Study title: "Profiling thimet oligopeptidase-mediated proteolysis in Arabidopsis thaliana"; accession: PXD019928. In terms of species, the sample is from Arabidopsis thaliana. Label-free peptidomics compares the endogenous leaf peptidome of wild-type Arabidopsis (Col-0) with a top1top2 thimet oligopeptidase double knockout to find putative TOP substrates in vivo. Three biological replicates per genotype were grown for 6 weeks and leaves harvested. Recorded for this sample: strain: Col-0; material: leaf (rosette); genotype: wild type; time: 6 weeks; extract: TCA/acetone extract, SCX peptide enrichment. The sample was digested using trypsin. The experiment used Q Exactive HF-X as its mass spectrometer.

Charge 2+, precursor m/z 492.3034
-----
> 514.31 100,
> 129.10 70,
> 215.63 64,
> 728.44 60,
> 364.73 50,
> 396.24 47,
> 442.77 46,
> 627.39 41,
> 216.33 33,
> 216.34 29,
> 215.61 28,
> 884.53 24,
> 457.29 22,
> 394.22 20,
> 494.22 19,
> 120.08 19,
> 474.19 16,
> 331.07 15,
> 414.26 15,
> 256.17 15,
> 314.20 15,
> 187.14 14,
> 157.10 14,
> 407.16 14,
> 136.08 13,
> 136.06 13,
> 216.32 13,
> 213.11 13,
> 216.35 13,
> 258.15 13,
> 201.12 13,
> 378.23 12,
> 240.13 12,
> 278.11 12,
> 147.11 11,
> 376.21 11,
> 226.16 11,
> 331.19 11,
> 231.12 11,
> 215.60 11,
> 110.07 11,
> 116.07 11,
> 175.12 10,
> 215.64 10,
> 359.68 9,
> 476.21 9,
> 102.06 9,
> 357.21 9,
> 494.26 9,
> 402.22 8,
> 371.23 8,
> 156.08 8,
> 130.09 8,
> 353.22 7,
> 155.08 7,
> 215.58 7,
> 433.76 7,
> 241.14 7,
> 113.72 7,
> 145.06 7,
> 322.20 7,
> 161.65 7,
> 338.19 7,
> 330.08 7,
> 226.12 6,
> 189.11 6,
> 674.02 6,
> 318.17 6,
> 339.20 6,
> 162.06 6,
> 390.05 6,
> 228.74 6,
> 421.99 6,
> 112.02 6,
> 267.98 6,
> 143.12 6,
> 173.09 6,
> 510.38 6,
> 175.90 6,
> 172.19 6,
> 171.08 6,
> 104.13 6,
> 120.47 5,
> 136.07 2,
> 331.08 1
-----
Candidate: VGVTLGPKGR
Chance of being right: 0.99
Calculated mass: 982.5924 Da
Matched intensity: 47%
Backbone bonds with an ion: 7 of 9
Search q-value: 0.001
Precursor neutral mass: 982.592 Da
Order not fixed by the main ion series: P7-G9
Peak identities:
ion	m/z
a2	129.10
int(GP)	155.08
b2	157.10
y1	175.12
int(VT)	201.12
int(PK)	226.16
int(GVT-H2O)	240.13
b3	256.17
int(GVT)	258.15
y6²⁺	314.20
b4-H2O	339.20
b4	357.21
y7²⁺	364.73
int(GVTL)	371.23
b9-H2O²⁺	396.24
y8²⁺	414.26
y9-H2O²⁺	433.76
y9²⁺	442.77
y4	457.29
y5	514.31
y6	627.39
y7	728.44
y9	884.53